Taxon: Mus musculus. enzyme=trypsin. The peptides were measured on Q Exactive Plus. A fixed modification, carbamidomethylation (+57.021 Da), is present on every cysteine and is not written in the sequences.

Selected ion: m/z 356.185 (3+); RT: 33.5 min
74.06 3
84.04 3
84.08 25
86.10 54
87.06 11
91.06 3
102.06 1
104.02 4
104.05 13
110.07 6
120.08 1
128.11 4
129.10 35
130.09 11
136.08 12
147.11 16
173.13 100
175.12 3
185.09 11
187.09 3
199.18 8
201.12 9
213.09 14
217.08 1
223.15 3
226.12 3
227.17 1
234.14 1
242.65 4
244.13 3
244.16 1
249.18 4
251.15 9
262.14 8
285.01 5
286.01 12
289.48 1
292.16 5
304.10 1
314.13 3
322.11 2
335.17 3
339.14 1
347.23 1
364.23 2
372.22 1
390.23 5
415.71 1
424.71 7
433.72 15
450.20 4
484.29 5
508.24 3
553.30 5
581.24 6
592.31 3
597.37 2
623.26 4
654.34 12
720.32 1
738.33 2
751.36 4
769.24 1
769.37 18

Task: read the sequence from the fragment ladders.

For precursor m/z 356.185 and charge 3+: neutral mass 1065.533 Da.

From a start of water plus a proton (19.018), the y ions read from the C-terminal end:
y1 147.11: +128.09 = K
y2 262.14: +115.03 = D
y3 390.23: +128.09 = K
y4 553.30: +163.07 = Y
y5 654.34: +101.04 = T
y6 769.37: +115.03 = D
From the last y ion to the whole peptide (MH+): 297.17 = an unread stretch

Sequence with mass gaps: [gap 297.17]DTYKDK.

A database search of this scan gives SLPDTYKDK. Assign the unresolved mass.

The gap of 297.17 is SLP, calculated 297.169.
Its calculated mass is 1065.534 Da, and the precursor gives 1065.533.

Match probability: 0.99
Annotation: 147.11 y1 +K; 74.06 y1²⁺; 262.14 y2 +D; 390.23 y3 +K; 553.30 y4 +Y; 654.34 y5 +T; 769.37 y6 +D; 433.72 y7²⁺ +P; 289.48 y7³⁺; 201.12 b2 +SL; 129.10 y1-H2O; 130.09 y1-NH3; 244.13 y2-H2O; 372.22 y3-H2O; 751.36 y6-H2O; 424.71 y7-H2O²⁺; 173.13 a2; 185.09 int(PD-CO); 213.09 int(PD); 217.08 int(DT); 292.16 int(YK); 314.13 int(PDT); 508.24 int(DTYK); 720.32 int(PDTYKD); 84.08 imm K-NH3; 86.10 imm L/I; 136.08 imm Y